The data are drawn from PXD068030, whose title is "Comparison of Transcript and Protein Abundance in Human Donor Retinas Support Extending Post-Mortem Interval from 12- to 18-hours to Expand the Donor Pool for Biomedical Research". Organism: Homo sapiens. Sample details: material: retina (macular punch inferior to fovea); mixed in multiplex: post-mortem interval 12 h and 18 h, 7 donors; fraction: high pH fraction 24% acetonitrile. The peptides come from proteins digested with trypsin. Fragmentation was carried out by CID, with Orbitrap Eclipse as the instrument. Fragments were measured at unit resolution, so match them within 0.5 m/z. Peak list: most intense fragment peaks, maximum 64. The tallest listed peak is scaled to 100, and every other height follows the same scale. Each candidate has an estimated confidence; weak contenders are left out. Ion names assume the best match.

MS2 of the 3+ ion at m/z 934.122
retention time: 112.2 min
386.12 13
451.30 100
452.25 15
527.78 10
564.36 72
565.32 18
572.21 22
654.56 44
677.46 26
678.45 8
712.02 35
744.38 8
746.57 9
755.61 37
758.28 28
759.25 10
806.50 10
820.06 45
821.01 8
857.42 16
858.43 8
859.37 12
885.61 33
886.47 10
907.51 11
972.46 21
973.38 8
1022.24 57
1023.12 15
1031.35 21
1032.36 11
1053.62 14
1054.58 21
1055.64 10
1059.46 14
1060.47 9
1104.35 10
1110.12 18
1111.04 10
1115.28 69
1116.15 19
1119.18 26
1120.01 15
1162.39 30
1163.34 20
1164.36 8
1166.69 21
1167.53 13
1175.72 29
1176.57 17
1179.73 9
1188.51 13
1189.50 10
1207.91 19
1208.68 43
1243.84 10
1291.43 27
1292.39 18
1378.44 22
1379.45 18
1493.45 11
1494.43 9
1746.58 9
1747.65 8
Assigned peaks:
451.30: y_1 +K(tmtpro)
564.36: y_2 +I
677.46: y_3 +L
806.50: y_4 +E
907.51: y_5 +T
1054.58: y_6 +F
527.78: y_6++
654.56: y_9++ +PGV
712.02: y_10++ +D
755.61: y_11++ +S
820.06: y_12++ +E
885.61: y_13++ +M
1022.24: y_15++ +C(cam)L
1115.28: y_16++ +W
1179.73: y_17++ +E
1207.91: y_18++ +G
1243.84: y_19++ +A
386.12: b_4
572.21: b_6 +GE
758.28: b_7 +W
1031.35: b_9 +C(cam)L
1162.39: b_10 +M
1291.43: b_11 +E
1378.44: b_12 +S
1493.45: b_13 +D
1746.58: b_16 +PGV
1119.18: b_20++
1175.72: b_21++ +I
1053.62: b_19-H2O++
1110.12: b_20-H2O++
1166.69: b_21-H2O++
452.25: y_1 M+1
565.32: y_2 M+1
678.45: y_3 M+1
759.25: b_7 M+1
1032.36: b_9 M+1
1055.64: y_6 M+1
1163.34: b_10 M+1
1292.39: b_11 M+1
1379.45: b_12 M+1
1494.43: b_13 M+1
1747.65: b_16 M+1
Possible identities:
  (ac)-TGNAGEWC(cam)LMESDPGVFTELIK(tmtpro) (firm)
Chemical formula: C117[13C]7H191N27[15N]2O40S2; Bond coverage: 16 of 21; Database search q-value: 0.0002; Protein: Ubiquitin carboxyl-terminal hydrolase isozyme L5 (UCHL5, Q9Y5K5); Taxon: Homo sapiens; Precursor neutral mass: 2799.344 Da; Residues whose order the peaks leave open: T1-N3, C8-L9, P14-V16